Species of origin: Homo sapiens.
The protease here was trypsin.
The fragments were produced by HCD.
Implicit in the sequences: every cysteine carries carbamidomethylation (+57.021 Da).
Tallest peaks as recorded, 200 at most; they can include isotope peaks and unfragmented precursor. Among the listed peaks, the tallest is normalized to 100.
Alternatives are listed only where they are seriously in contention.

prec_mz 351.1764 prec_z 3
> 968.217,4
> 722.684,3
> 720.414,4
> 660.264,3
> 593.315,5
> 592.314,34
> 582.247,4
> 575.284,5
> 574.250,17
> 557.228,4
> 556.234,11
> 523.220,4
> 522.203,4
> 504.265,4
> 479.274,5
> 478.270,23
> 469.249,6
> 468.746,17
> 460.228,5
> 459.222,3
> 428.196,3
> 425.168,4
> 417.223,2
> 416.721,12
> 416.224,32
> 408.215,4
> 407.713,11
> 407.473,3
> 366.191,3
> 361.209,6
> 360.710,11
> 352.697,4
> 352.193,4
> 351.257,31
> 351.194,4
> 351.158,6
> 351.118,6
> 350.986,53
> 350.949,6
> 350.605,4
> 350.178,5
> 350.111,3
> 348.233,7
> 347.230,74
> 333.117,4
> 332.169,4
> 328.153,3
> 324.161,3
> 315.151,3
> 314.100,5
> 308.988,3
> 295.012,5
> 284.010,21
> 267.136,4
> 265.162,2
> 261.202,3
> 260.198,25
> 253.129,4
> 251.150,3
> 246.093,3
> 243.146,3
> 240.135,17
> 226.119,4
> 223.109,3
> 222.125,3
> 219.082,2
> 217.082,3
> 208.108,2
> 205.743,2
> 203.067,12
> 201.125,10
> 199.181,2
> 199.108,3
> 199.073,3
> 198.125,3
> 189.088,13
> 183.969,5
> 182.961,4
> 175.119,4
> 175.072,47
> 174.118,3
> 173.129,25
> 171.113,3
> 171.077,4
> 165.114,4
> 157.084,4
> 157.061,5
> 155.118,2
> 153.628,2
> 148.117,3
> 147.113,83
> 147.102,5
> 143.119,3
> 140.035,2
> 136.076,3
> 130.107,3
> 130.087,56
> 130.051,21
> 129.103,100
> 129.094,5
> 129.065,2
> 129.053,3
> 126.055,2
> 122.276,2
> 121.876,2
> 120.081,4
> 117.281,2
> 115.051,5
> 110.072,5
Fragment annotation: 147.113 y1, 260.198 y2, 347.230 y3, 174.118 y3^2+, 478.270 y4, 592.314 y5, 720.414 y6, 360.710 y6^2+, 468.746 y8^2+, 203.067 b2, 574.250 b5, 129.103 y1-H2O, 130.087 y1-NH3, 165.114 y3-H2O^2+, 575.284 y5-NH3, 416.224 y7-H2O^2+, 460.228 y8-NH3^2+, 314.100 b3-H2O, 556.234 b5-H2O, 557.228 b5-NH3, 175.072 a2, 173.129 SI-CO internal, 189.088 SE-CO internal, 199.073 SE-H2O internal, 201.125 SI internal, 217.082 SE internal, 219.082 MS internal, 243.146 KN internal, 246.093 NM internal, 459.222 SEKN internal, 130.107 y1-H2O isotope, 148.117 y1 isotope, 261.202 y2 isotope, 348.233 y3 isotope, 361.209 y6^2+ isotope, 469.249 y8^2+ isotope, 479.274 y4 isotope, 593.315 y5 isotope
Interpretation: DSEKNMSIK
Est. probability: 99%
Elemental formula: C42H74N12O17S | Calculated mass: 1050.5016 Da | Matched intensity: 63% | Protein: 26S proteasome regulatory subunit 8 (PSMC5, P62195) | Position in protein: 394-402 | Protein's organism: Homo sapiens | Observed mass: 1050.507 Da | Order not shown by the fragments: none